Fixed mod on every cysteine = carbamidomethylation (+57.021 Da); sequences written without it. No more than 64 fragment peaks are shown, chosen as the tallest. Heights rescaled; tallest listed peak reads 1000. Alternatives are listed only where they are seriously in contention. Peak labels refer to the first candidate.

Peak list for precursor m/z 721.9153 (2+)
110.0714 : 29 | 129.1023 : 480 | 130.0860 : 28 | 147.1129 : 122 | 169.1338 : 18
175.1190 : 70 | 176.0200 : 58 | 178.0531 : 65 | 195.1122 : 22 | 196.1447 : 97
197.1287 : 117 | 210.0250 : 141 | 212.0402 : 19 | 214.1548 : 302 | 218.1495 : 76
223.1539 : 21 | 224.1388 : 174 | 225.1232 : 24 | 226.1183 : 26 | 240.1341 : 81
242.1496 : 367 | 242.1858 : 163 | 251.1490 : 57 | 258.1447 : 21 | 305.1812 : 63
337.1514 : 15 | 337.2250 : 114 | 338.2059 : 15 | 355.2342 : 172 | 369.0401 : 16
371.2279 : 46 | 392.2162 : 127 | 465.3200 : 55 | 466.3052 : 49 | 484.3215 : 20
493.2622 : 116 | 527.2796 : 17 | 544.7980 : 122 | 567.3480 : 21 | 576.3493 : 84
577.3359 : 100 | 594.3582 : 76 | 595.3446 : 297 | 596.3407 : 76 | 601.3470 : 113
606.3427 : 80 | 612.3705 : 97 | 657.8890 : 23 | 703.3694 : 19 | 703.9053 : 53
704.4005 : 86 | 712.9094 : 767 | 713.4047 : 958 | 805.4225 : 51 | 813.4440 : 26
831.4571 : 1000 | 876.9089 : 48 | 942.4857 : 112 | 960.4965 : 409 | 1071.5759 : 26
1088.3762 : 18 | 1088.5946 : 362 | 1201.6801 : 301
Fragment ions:
m/z 147.1129: y1
m/z 218.1495: y2
m/z 305.1812: y3
m/z 392.2162: y4
m/z 493.2622: y5
m/z 606.3427: y6
m/z 831.4571: y8
m/z 960.4965: y9
m/z 1088.5946: y10
m/z 544.7980: y10^2
m/z 1201.6801: y11
m/z 601.3470: y11^2
m/z 657.8890: y12^2
m/z 242.1496: b2
m/z 355.2342: b3
m/z 612.3705: b5
m/z 129.1023: y1-H2O
m/z 130.0860: y1-NH3
m/z 813.4440: y8-H2O
m/z 942.4857: y9-H2O
m/z 1071.5759: y10-NH3
m/z 224.1388: b2-H2O
m/z 225.1232: b2-NH3
m/z 337.2250: b3-H2O
m/z 338.2059: b3-NH3
m/z 465.3200: b4-H2O
m/z 466.3052: b4-NH3
m/z 594.3582: b5-H2O
m/z 595.3446: b5-NH3
m/z 214.1548: a2
m/z 712.9094: p-H2O^2
m/z 713.4047: p-NH3^2
m/z 226.1183: internal PQ
m/z 240.1341: internal KE-H2O
m/z 242.1858: internal LK
m/z 258.1447: internal KE
m/z 371.2279: internal LKE
m/z 527.2796: internal PQLTS
Best match: QLLKEPQLTSSAK (confidence 99%)
Modified residues: none
Formula: C63H111N17O21
Monoisotopic mass: 1441.8140 Da
Mass error: +1.4 ppm
Matched intensity: 85%
Bond coverage: 11 of 12
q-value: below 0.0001
Species: Pseudomonas aeruginosa
Precursor neutral mass: 1441.816 Da
Order not shown by the fragments: P6-Q7

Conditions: Species sampled: Pseudomonas aeruginosa PAO1. Cells lysed by sonication; protein precipitated with ammonium acetate in methanol, reduced, alkylated and digested with trypsin; nanoLC-MS/MS on an EASY-nLC 1000 with a Q Exactive Plus, label-free shotgun proteomics. Sample conditions: strain: PAO1; material: cell lysate; medium: iron-starvation medium. Proteolysis: trypsin.